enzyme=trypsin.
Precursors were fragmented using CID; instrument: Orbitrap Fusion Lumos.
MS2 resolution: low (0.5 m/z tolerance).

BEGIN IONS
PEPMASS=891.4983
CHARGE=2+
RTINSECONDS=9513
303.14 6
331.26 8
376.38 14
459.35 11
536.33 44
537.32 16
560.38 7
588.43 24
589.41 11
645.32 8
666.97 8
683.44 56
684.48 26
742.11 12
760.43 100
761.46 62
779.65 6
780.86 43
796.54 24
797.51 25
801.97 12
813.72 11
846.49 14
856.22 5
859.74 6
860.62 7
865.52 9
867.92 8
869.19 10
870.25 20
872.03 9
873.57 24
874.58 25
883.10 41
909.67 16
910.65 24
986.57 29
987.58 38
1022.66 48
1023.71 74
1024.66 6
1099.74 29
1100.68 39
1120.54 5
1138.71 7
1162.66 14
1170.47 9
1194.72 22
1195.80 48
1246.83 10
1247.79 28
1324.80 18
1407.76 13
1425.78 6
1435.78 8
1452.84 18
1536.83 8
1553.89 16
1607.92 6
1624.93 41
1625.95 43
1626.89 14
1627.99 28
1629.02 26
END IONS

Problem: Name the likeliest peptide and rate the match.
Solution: [TMT6plex]-TQEGDILLFC[Carbamidomethyl]K[TMT6plex]
Match confidence: 99%

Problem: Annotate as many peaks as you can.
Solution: {"760.43": "b5", "761.46": "b5+i", "683.44": "y3", "1022.66": "y6", "536.33": "y2", "986.57": "b7", "1099.74": "b8", "684.48": "y3+i", "588.43": "b3", "796.54": "y4", "873.57": "b6", "1194.72": "y8", "909.67": "y5", "537.32": "y2+i", "376.38": "y1", "459.35": "b2", "589.41": "b3+i", "1246.83": "b9", "331.26": "b1", "645.32": "b4", "560.38": "a3", "303.14": "a1", "1120.54": "y7-NH3"}

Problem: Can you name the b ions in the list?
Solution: b1, b2, b3, b4, b5, b6, b7, b8 and b9.